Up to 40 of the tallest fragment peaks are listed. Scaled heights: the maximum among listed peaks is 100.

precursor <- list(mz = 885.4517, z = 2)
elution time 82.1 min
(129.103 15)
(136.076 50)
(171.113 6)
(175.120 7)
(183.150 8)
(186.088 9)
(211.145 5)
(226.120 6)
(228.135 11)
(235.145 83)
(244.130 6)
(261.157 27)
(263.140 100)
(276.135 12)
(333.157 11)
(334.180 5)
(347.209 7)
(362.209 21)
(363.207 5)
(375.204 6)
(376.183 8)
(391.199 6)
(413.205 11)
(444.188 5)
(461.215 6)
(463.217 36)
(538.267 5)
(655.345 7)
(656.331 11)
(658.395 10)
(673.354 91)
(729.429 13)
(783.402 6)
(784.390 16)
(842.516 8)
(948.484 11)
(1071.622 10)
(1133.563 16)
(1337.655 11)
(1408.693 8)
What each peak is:
261.157	y2 +NK
376.183	y3 +D
463.217	y4 +S
673.354	y6 +PI
948.484	y8 +FQ
1133.563	y10 +GQ
1337.655	y12 +GF
1408.693	y13 +A
263.140	b2 +VY
362.209	b3 +V
129.103	y1-18
244.130	y2-17
655.345	y6-18
656.331	y6-17
783.402	y7-18
784.390	y7-17
235.145	a2
171.113	int VA
183.150	int PI-28
186.088	int GQ
211.145	int PI
226.120	int QP
228.135	int VAG
276.135	int QF
333.157	int FGQ
334.180	int YVA
375.204	int VAGF
391.199	int YVAG
413.205	int PISD
461.215	int GQFQ
136.076	imm. Y
Leading candidate: VYVAGFGQFQPISDNK
Probability correct: 99%
Lower-ranked matches: nothing close
Calculated mass: 1768.8784 Da
Mass error: +5.9 ppm
Cleavages seen: 9 of 15
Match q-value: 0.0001
Protein match: Flagellar motor rotation protein MotB (motB, Q1PWX8)
Protein positions: 180-195
Taxon: Kuenenia stuttgartiensis
Order not fixed by the main ion series: V1-Y2, G5-F6, G7-Q8, F9-Q10, P11-I12, N15-K16

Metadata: Species listed for the study: Candidatus Kuenenia stuttgartensis and Candidatus Brocadia sapporoensis. Sample conditions: material: enrichment culture biomass. The proteins underwent trypsin digestion. Instrument used: Q Exactive. Fragmentation used: HCD.